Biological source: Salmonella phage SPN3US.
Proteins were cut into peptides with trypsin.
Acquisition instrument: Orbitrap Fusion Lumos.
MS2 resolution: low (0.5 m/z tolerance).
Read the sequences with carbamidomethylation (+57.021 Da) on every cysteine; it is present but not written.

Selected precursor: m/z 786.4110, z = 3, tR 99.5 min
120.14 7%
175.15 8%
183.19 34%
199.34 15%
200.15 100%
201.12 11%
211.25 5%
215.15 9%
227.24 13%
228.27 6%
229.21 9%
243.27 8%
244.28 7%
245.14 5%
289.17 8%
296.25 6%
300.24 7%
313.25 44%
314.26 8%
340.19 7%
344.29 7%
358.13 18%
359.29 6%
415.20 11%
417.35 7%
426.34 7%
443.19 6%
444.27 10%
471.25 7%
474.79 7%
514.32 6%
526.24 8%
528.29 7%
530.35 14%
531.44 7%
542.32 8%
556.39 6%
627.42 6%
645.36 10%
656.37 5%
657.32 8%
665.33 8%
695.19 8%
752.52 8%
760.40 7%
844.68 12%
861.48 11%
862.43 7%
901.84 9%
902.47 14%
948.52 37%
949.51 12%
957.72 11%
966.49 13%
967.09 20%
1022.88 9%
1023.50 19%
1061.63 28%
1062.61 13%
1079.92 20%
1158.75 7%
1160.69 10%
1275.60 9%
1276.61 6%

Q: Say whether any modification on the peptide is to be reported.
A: None.

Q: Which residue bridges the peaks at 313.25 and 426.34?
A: Taking the difference yields 113.09, in agreement with leucine or isoleucine (L/I), residue mass 113.08.

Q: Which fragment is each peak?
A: 175.15 (y1), 289.17 (y2), 417.35 (y3), 530.35 (y4), 645.36 (y5), 760.40 (y6), 861.48 (y7), 948.52 (y8), 474.79 (y8++), 1061.63 (y9), 1160.69 (y10), 1275.60 (y11), 695.19 (y12++), 752.52 (y13++), 844.68 (y15++), 901.84 (y16++), 966.49 (y17++), 1023.50 (y18++), 1079.92 (y19++), 200.15 (b2), 313.25 (b3), 426.34 (b4), 627.42 (y5-H2O), 957.72 (y17-H2O++), 183.19 (b2-NH3), 296.25 (b3-NH3), 862.43 (y7 13C), 949.51 (y8 13C), 1062.61 (y9 13C), 1276.61 (y11 13C)

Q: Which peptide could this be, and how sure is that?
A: AQLLEDLADLDVLSTDDLKNR, confident, 99%

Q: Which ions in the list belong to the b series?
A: b2, b3 and b4.

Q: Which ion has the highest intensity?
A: m/z 200.15 is labelled b2, which refers to the first 2 residues (AQ), charge 1+.

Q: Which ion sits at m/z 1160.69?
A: The annotation at m/z 1160.69 is y10, which stands for the last 10 residues (VLSTDDLKNR), charge 1+.